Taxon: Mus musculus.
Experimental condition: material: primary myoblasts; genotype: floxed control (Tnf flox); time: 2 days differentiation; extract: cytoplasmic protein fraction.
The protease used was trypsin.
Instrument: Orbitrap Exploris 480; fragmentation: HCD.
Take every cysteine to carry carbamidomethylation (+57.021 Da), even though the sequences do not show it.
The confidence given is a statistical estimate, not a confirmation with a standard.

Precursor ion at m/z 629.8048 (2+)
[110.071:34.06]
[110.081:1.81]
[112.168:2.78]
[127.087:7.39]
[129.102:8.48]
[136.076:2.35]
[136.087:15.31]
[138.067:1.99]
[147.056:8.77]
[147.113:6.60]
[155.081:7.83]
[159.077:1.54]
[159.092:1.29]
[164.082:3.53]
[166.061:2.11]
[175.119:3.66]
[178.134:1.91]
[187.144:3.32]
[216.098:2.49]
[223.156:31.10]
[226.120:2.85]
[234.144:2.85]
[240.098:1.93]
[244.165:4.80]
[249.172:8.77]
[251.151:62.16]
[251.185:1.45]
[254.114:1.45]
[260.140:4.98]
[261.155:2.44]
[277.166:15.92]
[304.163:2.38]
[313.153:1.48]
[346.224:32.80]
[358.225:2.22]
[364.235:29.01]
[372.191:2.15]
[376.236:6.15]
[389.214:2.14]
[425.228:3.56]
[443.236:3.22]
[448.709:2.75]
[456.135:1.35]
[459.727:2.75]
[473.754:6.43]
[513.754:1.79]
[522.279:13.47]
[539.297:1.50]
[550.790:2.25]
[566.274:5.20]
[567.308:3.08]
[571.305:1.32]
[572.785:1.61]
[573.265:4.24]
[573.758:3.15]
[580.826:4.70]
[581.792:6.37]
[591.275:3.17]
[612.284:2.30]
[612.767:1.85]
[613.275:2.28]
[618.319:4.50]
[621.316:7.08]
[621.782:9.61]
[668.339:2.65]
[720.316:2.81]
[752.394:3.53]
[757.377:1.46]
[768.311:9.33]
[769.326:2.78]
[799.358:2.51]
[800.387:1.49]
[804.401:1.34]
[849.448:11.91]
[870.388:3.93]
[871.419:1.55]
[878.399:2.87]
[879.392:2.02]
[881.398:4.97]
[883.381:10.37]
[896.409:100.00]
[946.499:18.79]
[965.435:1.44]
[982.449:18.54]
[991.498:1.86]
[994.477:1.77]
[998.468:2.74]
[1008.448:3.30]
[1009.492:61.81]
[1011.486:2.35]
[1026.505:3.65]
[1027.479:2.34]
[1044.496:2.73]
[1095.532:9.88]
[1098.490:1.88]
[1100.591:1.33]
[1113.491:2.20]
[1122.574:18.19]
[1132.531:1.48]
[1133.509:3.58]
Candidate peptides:
1. (+26)-HLVYESDQNK, probability 0.80
Annotated peaks: 147.11: y1, 261.16: y2, 389.21: y3, 591.28: y5, 720.32: y6, 883.38: y7, 982.45: y8, 1095.53: y9, 164.08: b1, 277.17: b2, 376.24: b3, 539.30: b4, 668.34: b5, 998.47: b8, 129.10: y1-H2O, 372.19: y3-NH3, 573.27: y5-H2O, 358.23: b3-H2O, 136.09: a1, 249.17: a2, 110.07: imm H, 136.08: imm Y